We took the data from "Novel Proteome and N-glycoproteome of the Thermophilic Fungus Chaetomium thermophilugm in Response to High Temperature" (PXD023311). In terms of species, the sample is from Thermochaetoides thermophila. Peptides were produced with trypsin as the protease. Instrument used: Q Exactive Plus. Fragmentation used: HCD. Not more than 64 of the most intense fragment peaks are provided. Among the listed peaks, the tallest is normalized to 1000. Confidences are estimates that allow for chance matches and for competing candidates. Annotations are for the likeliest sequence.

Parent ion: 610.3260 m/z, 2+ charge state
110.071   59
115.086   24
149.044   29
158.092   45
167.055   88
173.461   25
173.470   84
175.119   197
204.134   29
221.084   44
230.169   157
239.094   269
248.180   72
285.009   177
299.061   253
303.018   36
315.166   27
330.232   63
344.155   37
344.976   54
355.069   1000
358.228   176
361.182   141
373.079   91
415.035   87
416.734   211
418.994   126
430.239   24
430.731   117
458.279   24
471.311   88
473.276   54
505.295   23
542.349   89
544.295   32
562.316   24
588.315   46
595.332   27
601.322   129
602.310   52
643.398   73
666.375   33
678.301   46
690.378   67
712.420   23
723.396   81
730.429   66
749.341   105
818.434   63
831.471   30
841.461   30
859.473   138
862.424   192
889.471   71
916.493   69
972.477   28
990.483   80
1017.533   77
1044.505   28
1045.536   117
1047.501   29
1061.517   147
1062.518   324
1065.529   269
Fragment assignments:
- 175.119: y1+
- 361.182: y3+
- 678.301: y6+
- 749.341: y7+
- 862.424: y8+
- 358.228: b1+
- 471.311: b2+
- 542.349: b3+
- 643.398: b4+
- 730.429: b5+
- 859.473: b6+
- 916.493: b7+
- 1045.536: b8+
- 158.092: y1-NH3+
- 344.155: y3-NH3+
- 712.420: b5-H2O+
- 841.461: b6-H2O+
- 330.232: a1+
- 831.471: a6+
- 1017.533: a8+
- 601.322: parent-H2O++
- 230.169: intact tag
Best match: (tmt)-QLATSEGER (prob. 99%)
Mods: a TMT 6/10/11-plex tag on the N-terminus
Molecular formula: C47[13C]4H87N14[15N]O19
Error: -2.7 ppm
Explained intensity: 32%
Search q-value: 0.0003
From protein: Putative calcium ion binding protein (CTHT_0015240, G0S1Y0)
Location: 669-677
Measured neutral mass: 1218.637 Da
Stretches of unproven order: none